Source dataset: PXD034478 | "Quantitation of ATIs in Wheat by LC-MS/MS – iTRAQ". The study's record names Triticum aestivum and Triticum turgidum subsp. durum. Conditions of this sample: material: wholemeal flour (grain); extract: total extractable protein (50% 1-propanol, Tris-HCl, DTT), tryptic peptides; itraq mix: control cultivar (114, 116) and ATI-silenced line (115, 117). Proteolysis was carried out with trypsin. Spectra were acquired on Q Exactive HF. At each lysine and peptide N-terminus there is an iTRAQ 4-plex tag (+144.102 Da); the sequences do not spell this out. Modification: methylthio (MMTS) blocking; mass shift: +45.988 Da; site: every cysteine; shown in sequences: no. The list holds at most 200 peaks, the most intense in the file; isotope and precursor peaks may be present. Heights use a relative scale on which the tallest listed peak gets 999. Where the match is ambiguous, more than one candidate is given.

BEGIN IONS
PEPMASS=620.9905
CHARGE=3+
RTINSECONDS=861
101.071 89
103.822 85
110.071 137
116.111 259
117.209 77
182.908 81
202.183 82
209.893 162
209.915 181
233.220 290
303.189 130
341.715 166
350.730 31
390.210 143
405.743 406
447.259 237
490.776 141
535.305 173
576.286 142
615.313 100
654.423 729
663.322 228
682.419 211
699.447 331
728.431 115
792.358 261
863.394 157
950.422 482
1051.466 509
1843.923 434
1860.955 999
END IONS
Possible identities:
  KAGHQTSAESWGTGR: very high, 99%
Modifications: only the fixed ones | Formula: C73[13C]6H125N25[15N]2O25 | Precursor mass error: +0.8 ppm | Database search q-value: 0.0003 | Measured neutral mass: 1859.950 Da
Peak annotations:
ion	m/z
imm Q	101.07
imm H	110.07
reporter ion	116.11
b4(2+)	341.72
y4	390.21
b5(2+)	405.74
b6-H2O(2+)	447.26
b7-H2O(2+)	490.78
b8(2+)	535.31
y5	576.29
parent-NH3(3+)	615.31
a4	654.42
y6	663.32
b4	682.42
y7	792.36
y8	863.39
y9	950.42
y10	1051.47
parent	1860.96